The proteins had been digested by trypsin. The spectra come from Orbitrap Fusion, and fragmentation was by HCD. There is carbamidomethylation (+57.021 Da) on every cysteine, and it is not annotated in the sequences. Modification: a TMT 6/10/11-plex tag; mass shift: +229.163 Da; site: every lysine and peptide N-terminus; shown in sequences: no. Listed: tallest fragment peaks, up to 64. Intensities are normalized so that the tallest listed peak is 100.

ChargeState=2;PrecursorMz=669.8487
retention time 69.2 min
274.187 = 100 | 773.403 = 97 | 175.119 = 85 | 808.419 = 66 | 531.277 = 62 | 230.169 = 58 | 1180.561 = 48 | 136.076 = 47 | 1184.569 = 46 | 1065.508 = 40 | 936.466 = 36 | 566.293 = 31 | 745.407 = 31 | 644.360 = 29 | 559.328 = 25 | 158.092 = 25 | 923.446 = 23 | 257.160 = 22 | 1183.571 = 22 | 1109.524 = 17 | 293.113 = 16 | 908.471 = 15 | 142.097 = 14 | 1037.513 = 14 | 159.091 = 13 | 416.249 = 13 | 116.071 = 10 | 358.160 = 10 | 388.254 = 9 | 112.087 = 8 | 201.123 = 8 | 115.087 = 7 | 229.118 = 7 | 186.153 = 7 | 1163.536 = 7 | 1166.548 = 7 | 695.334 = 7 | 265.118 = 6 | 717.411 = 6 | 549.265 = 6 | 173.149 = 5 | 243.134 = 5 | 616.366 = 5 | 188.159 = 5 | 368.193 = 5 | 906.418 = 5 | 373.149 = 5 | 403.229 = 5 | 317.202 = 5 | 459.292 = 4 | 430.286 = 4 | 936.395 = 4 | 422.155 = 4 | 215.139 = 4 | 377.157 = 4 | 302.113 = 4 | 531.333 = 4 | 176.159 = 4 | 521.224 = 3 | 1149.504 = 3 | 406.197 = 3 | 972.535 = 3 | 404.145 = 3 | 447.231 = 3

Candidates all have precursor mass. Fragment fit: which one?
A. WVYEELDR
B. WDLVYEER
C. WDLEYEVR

Choose C, WDLEYEVR. How many b and y ions match? 5 for A, 7 for B and 13 for C.

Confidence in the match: very strong, 99%
Matched peaks:
  175.119 y1
  274.187 y2
  403.229 y3
  566.293 y4
  695.334 y5
  808.419 y6
  923.446 y7
  416.249 b1
  531.277 b2
  644.360 b3
  773.403 b4
  936.466 b5
  1065.508 b6
  158.092 y1-NH3
  257.160 y2-NH3
  549.265 y4-NH3
  906.418 y7-NH3
  388.254 a1
  616.366 a3
  745.407 a4
  908.471 a5
  1037.513 a6
  201.123 internal DL-CO
  215.139 internal LE-CO
  229.118 internal DL
  243.134 internal LE
  265.118 internal EY-CO
  293.113 internal EY
  358.160 internal DLE
  404.145 internal EYE-H2O
  406.197 internal LEY
  422.155 internal EYE
  521.224 internal DLEY
  112.087 imm R-NH3
  136.076 imm Y
  159.091 imm W
  230.169 whole tag